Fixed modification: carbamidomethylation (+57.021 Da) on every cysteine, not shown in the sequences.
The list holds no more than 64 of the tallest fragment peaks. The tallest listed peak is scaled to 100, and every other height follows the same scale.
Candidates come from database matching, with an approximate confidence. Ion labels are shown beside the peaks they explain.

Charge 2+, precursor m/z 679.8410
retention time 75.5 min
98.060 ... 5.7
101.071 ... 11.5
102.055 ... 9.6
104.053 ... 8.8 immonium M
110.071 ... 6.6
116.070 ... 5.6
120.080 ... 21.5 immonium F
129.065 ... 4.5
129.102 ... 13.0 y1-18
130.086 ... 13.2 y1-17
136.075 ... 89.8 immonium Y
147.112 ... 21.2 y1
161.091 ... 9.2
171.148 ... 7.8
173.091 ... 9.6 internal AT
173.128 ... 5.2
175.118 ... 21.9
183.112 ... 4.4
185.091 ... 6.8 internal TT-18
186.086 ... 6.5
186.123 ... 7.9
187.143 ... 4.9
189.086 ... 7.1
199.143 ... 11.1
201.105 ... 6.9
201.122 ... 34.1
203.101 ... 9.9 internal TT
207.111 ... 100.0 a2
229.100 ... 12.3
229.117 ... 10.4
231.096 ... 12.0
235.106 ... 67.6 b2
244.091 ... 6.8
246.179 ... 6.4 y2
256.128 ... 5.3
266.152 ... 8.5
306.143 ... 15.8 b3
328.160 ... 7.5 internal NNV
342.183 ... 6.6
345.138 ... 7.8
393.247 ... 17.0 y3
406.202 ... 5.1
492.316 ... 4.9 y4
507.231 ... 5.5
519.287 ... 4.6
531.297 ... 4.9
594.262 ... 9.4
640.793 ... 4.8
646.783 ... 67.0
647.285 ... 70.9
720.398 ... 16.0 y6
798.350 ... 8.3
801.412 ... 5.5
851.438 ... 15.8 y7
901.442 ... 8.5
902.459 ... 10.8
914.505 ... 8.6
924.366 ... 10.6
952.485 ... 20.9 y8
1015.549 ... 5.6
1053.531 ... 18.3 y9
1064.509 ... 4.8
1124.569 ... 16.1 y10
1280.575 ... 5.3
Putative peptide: AYATTMNNVFVK, probability 0.99
Modifications: none; Elemental formula: C61H95N15O18S; Explained intensity: 51%; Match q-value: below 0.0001; Protein match: Lipoxygenase domain-containing protein (LOC115591220, A0A671X1L3); Protein's organism: Sparus aurata

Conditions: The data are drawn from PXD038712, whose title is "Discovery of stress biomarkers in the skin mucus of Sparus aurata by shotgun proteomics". Sampled organism(s): Sparus aurata. Sample conditions: material: skin mucus; treatment: repeated net-handling. Protein digestion was performed with trypsin. Measurements were performed with Q Exactive as the instrument.